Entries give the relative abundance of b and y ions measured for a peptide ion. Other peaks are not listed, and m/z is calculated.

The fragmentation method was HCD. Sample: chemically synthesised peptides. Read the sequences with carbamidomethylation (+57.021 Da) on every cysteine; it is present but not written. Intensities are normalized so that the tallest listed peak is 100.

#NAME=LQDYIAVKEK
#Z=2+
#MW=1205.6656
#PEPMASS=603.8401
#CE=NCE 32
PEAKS
965.530 | 100 y8; 574.356 | 43 y5
242.150 | 42 b2; 404.250 | 37 y3
850.503 | 32 y7; 357.177 | 29 b3
687.440 | 28 y6; 503.319 | 20 y4
276.155 | 12 y2; 547.298 | 10 y9(2+)
1093.589 | 10 y9; 520.240 | 9 b4
147.113 | 8 y1; 425.755 | 2 y7(2+)
483.269 | 2 y8(2+); 1060.567 | 2 b9

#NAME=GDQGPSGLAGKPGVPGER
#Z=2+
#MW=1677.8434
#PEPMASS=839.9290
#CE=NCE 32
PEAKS
711.378 | 100 y7; 458.236 | 53 y4
967.532 | 42 y10; 896.495 | 35 y9
689.875 | 29 y15(2+); 661.365 | 24 y14(2+)
753.905 | 16 y16(2+); 1137.637 | 14 y12
1321.722 | 14 y14; 1378.744 | 14 y15
1221.622 | 9 b14; 358.136 | 8 b4
1080.616 | 8 y11; 614.326 | 7 y6
968.480 | 7 b11; 1224.670 | 7 y13
175.119 | 6 y1; 783.363 | 6 b9
301.114 | 5 b3

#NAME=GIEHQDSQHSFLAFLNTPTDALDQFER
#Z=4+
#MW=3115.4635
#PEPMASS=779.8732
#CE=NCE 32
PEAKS
725.839 | 100 b13(2+); 799.373 | 55 b14(2+)
1191.564 | 44 y10; 690.321 | 43 b12(2+)
694.315 | 39 y5; 596.286 | 36 y10(2+)
579.289 | 26 y4; 807.400 | 25 y6
878.437 | 22 y7; 993.464 | 22 y8
633.779 | 21 b11(2+); 855.915 | 21 b15(2+)
1094.511 | 20 y9; 560.244 | 17 b10(2+)
912.937 | 17 b16(2+); 175.119 | 12 y1
171.113 | 11 b2; 516.728 | 9 b9(2+)
808.392 | 9 b22(3+); 451.230 | 7 y3
642.643 | 6 b17(3+); 895.390 | 6 b8
963.461 | 6 b17(2+); 437.214 | 5 b4
680.300 | 5 b6; 304.162 | 4 y2
565.273 | 4 b5; 646.810 | 4 y11(2+)
219.111 | 3 b4(2+); 1032.449 | 3 b9
1450.671 | 3 b13; 300.155 | 2 b3
767.332 | 2 b7; 1119.481 | 2 b10
1292.612 | 2 y11; 1379.634 | 2 b12
1175.577 | 1 y20(2+); 1266.550 | 1 b11
1406.655 | 1 y12

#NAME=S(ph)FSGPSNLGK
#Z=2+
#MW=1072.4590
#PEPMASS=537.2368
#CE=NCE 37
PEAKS
204.134 | 100 y2; 615.346 | 86 y6
672.367 | 66 y7; 147.113 | 61 y1
759.400 | 50 y8; 317.218 | 32 y3
308.177 | 21 y6(2+); 431.261 | 21 y4
518.293 | 21 y5; 315.074 | 14 b2
402.106 | 3 b3

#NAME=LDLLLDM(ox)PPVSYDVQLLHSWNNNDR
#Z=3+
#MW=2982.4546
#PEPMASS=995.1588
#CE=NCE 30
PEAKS
1077.522 | 100 y18(2+); 342.202 | 46 b3
1042.445 | 21 y8; 905.386 | 19 y7
455.286 | 17 b4; 1028.995 | 17 y17(2+)
229.118 | 11 b2; 175.119 | 10 y1
1151.039 | 10 y19(2+); 1155.529 | 10 y9
1208.553 | 9 y20(2+); 818.354 | 6 y6
1396.672 | 6 y11; 1495.740 | 6 y12
930.935 | 5 y15(2+); 1233.622 | 5 b21(2+)
1265.095 | 5 y21(2+); 1268.613 | 5 y10
632.275 | 3 y5; 683.397 | 3 b6
887.419 | 3 y14(2+); 290.146 | 2 y2
521.726 | 2 y8(2+); 830.433 | 2 b7
980.469 | 2 y16(2+)

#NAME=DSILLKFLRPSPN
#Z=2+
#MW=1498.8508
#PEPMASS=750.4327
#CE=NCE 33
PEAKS
958.547 | 100 y8; 316.150 | 97 b3
830.452 | 93 y7; 429.234 | 67 b4
1071.631 | 58 y9; 230.114 | 30 y2
683.383 | 28 y6; 1184.715 | 23 y10
570.299 | 18 y5; 592.861 | 17 y10(2+)
414.198 | 15 y4; 684.406 | 15 b12(2+)
479.777 | 14 y8(2+); 203.066 | 13 b2
536.319 | 12 y9(2+); 1086.667 | 12 b9
692.919 | 11 y12(2+); 649.403 | 8 y11(2+)
542.318 | 7 b5; 817.482 | 7 b7
342.195 | 5 y6(2+)